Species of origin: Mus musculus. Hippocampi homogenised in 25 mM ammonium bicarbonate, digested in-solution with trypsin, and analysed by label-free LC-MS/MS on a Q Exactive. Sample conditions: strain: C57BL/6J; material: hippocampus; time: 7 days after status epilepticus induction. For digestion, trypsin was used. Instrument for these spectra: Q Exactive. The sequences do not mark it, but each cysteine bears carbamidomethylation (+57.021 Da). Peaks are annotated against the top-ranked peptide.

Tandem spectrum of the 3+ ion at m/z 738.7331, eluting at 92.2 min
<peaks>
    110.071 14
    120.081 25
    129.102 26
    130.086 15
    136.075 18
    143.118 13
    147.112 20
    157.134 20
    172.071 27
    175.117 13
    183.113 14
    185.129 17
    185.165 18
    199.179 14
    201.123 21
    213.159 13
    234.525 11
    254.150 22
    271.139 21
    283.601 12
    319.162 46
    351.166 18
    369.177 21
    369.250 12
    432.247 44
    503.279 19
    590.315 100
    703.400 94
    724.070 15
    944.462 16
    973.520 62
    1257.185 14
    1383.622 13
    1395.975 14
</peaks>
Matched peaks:
- y1 +K, 147.112
- y3 +GD, 319.162
- y4 +L, 432.247
- y5 +A, 503.279
- y6 +S, 590.315
- y7 +I, 703.400
- y10 +GNV, 973.520
- b9, 944.462
- y1-H2O, 129.102
- y1-NH3, 130.086
- b4-H2O, 369.177
- LA-CO internal, 157.134
- GN internal, 172.071
- IS-H2O internal, 183.113
- LA internal, 185.129
- VI-CO internal, 185.165
- IS internal, 201.123
- VI internal, 213.159
- GNV internal, 271.139
Candidate: EGISINCGLLALGNVISALGDK
Match probability: 90%
Modifications: only the fixed ones; Mass error: +2.2 ppm; Backbone bonds with an ion: 8 of 21; Protein: Kinesin-like protein KIF21A (Kif21a, Q9QXL2); Protein positions: 293-314; Species: Mus musculus; Residues the ladder does not order: E1-L9, L10-L12, G13-V15, G20-D21